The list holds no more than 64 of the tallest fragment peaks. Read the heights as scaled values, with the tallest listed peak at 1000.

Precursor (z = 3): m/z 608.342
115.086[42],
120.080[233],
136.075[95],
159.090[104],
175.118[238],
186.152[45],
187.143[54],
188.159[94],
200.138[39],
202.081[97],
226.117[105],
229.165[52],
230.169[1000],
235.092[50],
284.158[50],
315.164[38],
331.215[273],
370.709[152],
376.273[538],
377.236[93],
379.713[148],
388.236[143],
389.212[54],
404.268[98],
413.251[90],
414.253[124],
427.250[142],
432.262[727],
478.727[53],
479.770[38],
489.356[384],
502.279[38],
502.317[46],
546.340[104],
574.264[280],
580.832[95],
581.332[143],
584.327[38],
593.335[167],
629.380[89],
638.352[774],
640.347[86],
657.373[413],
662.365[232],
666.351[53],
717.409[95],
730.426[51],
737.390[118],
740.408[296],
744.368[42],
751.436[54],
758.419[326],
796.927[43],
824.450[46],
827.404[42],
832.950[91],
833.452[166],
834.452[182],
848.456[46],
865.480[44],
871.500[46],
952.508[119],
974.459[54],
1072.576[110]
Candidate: (+229.16)-TTPQTLSNLC(+45.99)LK(+229.16) 99%
Formula: C73[13C]8H141N17[15N]2O23S2
Intensity explained: 59%
Bond coverage: 10 of 11
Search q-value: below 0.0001
Neutral mass: 1822.004 Da
Order not shown by the fragments: P3-Q4
Ions assigned:
376.27 → y(1)
489.36 → y(2)
638.35 → y(3)
751.44 → y(4)
865.48 → y(5)
952.51 → y(6)
331.22 → b(1)
432.26 → b(2)
657.37 → b(4)
758.42 → b(5)
871.50 → b(6)
1072.58 → b(8)
848.46 → y(5)-NH3
414.25 → b(2)-H2O
640.35 → b(4)-NH3
740.41 → b(5)-H2O
404.27 → a(2)
629.38 → a(4)
730.43 → a(5)
202.08 → internal-SN
226.12 → internal-PQ
315.16 → internal-LSN
230.17 → cleaved tag

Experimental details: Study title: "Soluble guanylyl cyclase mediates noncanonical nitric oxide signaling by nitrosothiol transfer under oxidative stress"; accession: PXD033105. Organisms in this study: Mus musculus and Rattus norvegicus. Protease used: trypsin. Mass spectrometer: Q Exactive HF.